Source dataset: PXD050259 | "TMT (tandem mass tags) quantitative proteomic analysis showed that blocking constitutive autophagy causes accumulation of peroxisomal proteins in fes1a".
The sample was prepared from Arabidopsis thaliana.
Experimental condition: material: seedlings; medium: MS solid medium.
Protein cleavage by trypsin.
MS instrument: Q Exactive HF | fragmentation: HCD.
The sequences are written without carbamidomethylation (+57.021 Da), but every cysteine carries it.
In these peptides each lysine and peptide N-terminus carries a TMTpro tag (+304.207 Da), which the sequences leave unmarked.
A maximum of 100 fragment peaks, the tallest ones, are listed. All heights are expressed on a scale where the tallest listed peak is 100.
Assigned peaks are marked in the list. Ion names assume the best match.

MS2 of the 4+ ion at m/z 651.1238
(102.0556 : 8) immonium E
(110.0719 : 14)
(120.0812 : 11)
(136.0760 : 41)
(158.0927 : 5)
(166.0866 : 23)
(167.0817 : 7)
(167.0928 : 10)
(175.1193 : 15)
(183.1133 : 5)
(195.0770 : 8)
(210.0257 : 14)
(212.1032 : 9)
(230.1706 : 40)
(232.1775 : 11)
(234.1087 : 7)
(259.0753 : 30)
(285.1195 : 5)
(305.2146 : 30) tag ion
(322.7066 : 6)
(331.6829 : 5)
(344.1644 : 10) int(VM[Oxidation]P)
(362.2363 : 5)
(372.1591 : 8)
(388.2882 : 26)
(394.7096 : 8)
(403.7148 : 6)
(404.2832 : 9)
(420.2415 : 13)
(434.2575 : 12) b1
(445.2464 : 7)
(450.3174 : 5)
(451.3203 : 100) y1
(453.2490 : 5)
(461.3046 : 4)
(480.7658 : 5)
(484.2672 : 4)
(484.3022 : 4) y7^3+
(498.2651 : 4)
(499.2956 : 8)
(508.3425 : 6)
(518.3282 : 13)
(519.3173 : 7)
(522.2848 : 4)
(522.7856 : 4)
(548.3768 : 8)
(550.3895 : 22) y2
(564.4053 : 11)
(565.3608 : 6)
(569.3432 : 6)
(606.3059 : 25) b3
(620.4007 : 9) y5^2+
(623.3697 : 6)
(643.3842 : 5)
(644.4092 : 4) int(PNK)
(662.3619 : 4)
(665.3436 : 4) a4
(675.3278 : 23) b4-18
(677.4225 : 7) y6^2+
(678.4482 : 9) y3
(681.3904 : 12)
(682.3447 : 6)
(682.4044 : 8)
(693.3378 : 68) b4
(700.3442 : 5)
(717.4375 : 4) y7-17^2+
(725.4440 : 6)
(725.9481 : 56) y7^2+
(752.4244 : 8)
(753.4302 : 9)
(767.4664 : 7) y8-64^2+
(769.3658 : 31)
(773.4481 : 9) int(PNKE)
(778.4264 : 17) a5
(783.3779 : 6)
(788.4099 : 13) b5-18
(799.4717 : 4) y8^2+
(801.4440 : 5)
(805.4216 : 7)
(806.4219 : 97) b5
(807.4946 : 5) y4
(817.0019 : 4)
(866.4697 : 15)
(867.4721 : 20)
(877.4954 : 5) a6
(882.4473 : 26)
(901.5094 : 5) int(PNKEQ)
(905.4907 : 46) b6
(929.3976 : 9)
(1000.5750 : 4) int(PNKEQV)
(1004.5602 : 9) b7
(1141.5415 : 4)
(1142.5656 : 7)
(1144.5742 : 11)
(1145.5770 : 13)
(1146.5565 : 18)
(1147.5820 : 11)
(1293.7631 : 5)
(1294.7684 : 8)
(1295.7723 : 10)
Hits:
* EGDSLVVM[Oxidation]PNKEQVK 99%
Mods: oxidation on M8 | Elemental formula: C95[13C]21H196N22[15N]6O35S | Precursor mass error: -0.2 ppm | Share of listed intensity explained: 46% | Bonds covered: 13 of 14 | Measured neutral mass: 2600.466 Da